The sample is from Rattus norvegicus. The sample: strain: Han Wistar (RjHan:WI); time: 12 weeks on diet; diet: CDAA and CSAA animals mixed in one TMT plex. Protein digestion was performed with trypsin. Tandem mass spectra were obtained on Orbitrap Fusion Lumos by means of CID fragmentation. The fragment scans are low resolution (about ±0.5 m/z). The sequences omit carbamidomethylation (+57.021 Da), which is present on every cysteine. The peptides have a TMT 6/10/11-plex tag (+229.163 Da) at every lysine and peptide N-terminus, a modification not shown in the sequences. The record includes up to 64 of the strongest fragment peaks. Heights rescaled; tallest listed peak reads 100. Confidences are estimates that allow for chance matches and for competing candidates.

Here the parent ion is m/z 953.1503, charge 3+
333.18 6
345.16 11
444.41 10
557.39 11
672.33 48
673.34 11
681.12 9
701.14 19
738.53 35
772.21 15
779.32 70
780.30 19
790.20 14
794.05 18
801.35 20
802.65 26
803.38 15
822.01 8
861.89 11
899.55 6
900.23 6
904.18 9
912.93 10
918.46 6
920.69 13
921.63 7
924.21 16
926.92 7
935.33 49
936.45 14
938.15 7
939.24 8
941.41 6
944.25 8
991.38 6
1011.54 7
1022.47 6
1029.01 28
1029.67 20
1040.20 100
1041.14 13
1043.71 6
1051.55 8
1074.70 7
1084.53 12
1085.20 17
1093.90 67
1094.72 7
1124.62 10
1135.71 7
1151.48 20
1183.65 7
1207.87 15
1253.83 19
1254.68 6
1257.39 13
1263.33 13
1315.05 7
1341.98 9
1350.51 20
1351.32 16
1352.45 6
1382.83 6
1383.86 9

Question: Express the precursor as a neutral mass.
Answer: The m/z less the proton mass (1.00728), all multiplied by 3, is 2856.429 Da.

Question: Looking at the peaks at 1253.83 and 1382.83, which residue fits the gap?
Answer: The separation is 129.00, consistent with glutamate (E) at residue mass 129.04.

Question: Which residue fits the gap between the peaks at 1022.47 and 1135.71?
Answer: The difference is 113.24, which corresponds to leucine or isoleucine (L/I), residue mass 113.08.

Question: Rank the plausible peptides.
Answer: DVIDEPIIEEPSRLQDSVMEASR
Estimated probability: 99%

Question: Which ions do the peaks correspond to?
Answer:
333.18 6 y3
345.16 11 b1
444.41 10 b2
557.39 11 b3
672.33 48 b4
673.34 11 b4 isotope
681.12 9 ?
701.14 19 ?
738.53 35 y13^2+
772.21 15 ?
779.32 70 y7
780.30 19 y7 isotope
790.20 14 ?
794.05 18 y14-H2O^2+
801.35 20 b5
802.65 26 ?
803.38 15 y14^2+
822.01 8 ?
861.89 11 b13^2+
899.55 6 ?
900.23 6 ?
904.18 9 ?
912.93 10 ?
918.46 6 b14^2+
920.69 13 ?
921.63 7 ?
924.21 16 y16^2+
926.92 7 ?
935.33 49 ?
936.45 14 ?
938.15 7 ?
939.24 8 ?
941.41 6 ?
944.25 8 ?
991.38 6 ?
1011.54 7 b7
1022.47 6 y9
1029.01 28 y18^2+
1029.67 20 ?
1040.20 100 b16^2+
1041.14 13 ?
1043.71 6 ?
1051.55 8 ?
1074.70 7 b17-H2O^2+
1084.53 12 y19-H2O^2+
1085.20 17 ?
1093.90 67 y19^2+
1094.72 7 ?
1124.62 10 b8
1135.71 7 y10
1151.48 20 y20^2+
1183.65 7 ?
1207.87 15 y21^2+
1253.83 19 b9
1254.68 6 b9 isotope
1257.39 13 y22^2+
1263.33 13 b20^2+
1315.05 7 ?
1341.98 9 b22^2+
1350.51 20 ?
1351.32 16 ?
1352.45 6 ?
1382.83 6 b10
1383.86 9 ?

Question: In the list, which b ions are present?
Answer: b1, b2, b3, b4, b5, b7, b8, b9, b10, b13, b14, b16, b20 and b22.

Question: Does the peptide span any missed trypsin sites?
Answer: 1 found, after R13.

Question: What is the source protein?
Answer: RAD21 homolog (S. pombe) (Rad21, A0A8I6ANZ0), residues 442 to 464.